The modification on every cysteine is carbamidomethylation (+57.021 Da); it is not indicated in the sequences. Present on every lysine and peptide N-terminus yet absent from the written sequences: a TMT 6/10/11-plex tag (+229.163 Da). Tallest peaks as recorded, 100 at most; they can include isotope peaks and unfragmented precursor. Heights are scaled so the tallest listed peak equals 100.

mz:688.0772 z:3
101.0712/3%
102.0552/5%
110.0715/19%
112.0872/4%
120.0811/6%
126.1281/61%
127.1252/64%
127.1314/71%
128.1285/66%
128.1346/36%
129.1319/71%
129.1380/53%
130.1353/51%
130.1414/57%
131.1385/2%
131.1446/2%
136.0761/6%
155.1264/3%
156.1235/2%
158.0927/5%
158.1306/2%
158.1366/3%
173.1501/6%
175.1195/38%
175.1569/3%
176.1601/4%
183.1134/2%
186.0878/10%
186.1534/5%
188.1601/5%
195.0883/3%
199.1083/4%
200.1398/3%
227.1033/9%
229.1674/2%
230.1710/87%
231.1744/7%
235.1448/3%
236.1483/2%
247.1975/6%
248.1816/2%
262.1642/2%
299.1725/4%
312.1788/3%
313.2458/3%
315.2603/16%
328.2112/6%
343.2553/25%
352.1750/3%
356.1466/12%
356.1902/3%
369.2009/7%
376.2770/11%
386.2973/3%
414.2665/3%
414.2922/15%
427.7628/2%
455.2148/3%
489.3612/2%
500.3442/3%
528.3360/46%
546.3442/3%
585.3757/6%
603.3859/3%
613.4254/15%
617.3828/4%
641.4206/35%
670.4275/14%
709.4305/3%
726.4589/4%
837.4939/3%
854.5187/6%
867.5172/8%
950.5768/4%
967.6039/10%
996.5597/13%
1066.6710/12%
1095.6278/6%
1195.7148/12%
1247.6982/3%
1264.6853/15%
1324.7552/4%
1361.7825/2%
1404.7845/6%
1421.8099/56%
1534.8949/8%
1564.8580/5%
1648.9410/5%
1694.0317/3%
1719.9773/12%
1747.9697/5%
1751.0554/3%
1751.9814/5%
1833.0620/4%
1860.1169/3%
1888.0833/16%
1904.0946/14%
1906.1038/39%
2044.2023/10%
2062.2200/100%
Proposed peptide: LANLPEEVIQKGHR
Probability correct: 99%
Close rivals: n/a
Elemental formula: C86[13C]8H158N24[15N]2O25; Calculated mass: 2061.2101 Da; Precursor mass error: -0.1 ppm; Backbone bonds with an ion: 13 of 13; From protein: DNA mismatch repair protein Msh6 (MSH6, P52701); Protein's organism: Homo sapiens; Precursor neutral mass: 2061.210 Da
Matched peaks: 2062.2200 is prec; 230.1710 is cleaved tag; 129.1319 is reporter; 127.1314 is reporter; 128.1285 is reporter; 127.1252 is reporter; 126.1281 is reporter; 130.1414 is reporter; 1421.8099 is y10; 129.1380 is reporter; 130.1353 is reporter; 528.3360 is b3; 175.1195 is y1; 128.1346 is reporter; 641.4206 is b4; 343.2553 is b1; 110.0715 is imm(H); 315.2603 is a1; 414.2922 is b2; 613.4254 is a4; 996.5597 is b7; 356.1466 is PEE internal; 1066.6710 is y7; 1195.7148 is y8; 1719.9773 is y13; 967.6039 is y6; 186.0878 is AN internal; 227.1033 is PE internal; 867.5172 is b6; 1534.8949 is y11; 369.2009 is y3; 231.1744 is cleaved tag 13C; 1404.7845 is y10-NH3; 1095.6278 is b8; 854.5187 is y5; 102.0552 is imm(E); 158.0927 is y1-NH3; 1648.9410 is y12; 299.1725 is ANL internal; 1324.7552 is y9; 199.1083 is PE-CO internal; 726.4589 is y4; 112.0872 is imm(R-NH3); 950.5768 is y6-NH3; 455.2148 is PEEV internal; 709.4305 is y4-NH3; 1751.0554 is b12; 837.4939 is y5-NH3; 386.2973 is a2; 101.0712 is imm(Q); 1694.0317 is b11; 500.3442 is a3; 312.1788 is y2; 195.0883 is GH internal; 352.1750 is y3-NH3; 131.1385 is reporter; 427.7628 is y5++; 131.1446 is reporter

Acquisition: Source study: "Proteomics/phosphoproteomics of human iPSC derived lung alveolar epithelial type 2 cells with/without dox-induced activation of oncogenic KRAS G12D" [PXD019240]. The sample originates from Homo sapiens. Recorded for this sample: strain: iPSC line with NKX2-1 GFP and SFTPC tdTomato reporters; material: iPSC-derived alveolar epithelial type 2 cells; genotype: doxycycline-inducible KRAS G12D in AAVS1; extract: whole proteome; tmt mix: doxycycline vs vehicle. Proteins were proteolysed with trypsin. MS used: Q Exactive HF-X. Note that fragments of known charge are reported as if singly charged.